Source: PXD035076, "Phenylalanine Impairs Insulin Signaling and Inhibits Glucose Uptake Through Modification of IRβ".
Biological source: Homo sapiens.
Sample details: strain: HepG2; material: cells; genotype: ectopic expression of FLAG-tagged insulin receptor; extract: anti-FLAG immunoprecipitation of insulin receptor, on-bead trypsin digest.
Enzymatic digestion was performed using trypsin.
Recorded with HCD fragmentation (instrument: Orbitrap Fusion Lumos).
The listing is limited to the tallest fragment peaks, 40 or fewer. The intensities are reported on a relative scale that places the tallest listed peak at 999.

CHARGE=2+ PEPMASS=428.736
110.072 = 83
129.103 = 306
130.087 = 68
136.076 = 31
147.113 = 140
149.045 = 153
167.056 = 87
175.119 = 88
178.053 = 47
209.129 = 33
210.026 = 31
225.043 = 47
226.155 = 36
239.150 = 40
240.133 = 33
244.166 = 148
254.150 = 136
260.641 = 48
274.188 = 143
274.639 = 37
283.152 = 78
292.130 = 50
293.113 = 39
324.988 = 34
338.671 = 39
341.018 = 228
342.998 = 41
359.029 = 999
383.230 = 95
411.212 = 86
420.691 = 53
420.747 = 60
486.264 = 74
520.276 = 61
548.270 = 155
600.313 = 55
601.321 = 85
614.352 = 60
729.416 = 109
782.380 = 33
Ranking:
1. QKNPDVR (confidence 90%)
Monoisotopic mass: 855.4563 Da
Bond coverage: 4 of 6
Protein: Ubiquitin carboxyl-terminal hydrolase 48 (USP48, Q86UV5)
Position in protein: 200-206
Protein's organism: Homo sapiens
Precursor neutral mass: 855.457 Da
Residues the ladder does not order: Q1-K2, P4-D5
Annotation: 175.119 (y1+) | 239.150 (b2-H2O+) | 240.133 (b2-NH3+) | 274.188 (y2+) | 486.264 (y4+) | 600.313 (y5+)